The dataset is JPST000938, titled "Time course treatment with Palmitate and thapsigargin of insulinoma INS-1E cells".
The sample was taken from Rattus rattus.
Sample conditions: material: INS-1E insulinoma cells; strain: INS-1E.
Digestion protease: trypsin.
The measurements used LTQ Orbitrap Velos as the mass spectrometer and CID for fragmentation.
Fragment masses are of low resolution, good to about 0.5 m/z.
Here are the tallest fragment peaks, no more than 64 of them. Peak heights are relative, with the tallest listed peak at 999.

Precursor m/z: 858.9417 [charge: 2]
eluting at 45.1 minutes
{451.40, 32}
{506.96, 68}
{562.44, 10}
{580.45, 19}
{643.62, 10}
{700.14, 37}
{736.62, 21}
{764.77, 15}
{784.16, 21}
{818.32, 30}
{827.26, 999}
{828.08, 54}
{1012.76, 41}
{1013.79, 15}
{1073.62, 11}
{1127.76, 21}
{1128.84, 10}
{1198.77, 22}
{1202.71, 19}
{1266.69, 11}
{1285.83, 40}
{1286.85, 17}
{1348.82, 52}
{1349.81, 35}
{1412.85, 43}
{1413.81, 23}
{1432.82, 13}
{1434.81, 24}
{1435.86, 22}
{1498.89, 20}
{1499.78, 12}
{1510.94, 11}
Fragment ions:
| m/z | ion |
|---|---|
| 451.40 | y1 +K[+304.2054] |
| 580.45 | y2 +E |
| 736.62 | y3 +R |
| 1012.76 | y5 +YL |
| 506.96 | y5^2 |
| 1127.76 | y6 +D |
| 1198.77 | y7 +A |
| 1285.83 | y8 +S |
| 700.14 | y9^2 +L |
| 1266.69 | b10 |
| 1013.79 | y5 M+1 |
| 1128.84 | y6 M+1 |
| 1286.85 | y8 M+1 |
Proposed sequence: [+42.0106]-M[+15.9949]ELSADYLREK[+304.2054]
Confidence in the match: 0.99
Modified residues: acetylation on the N-terminus, oxidation on M1 and an iTRAQ 8-plex tag on K11
Molecular formula: C67[13C]7H121N18[15N]O25S
Calculated monoisotopic mass: 1715.8707 Da
Precursor mass error: -1.1 ppm
Backbone bonds with an ion: 8 of 10
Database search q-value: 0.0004
Order taken from the database: M1-E2, Y7-L8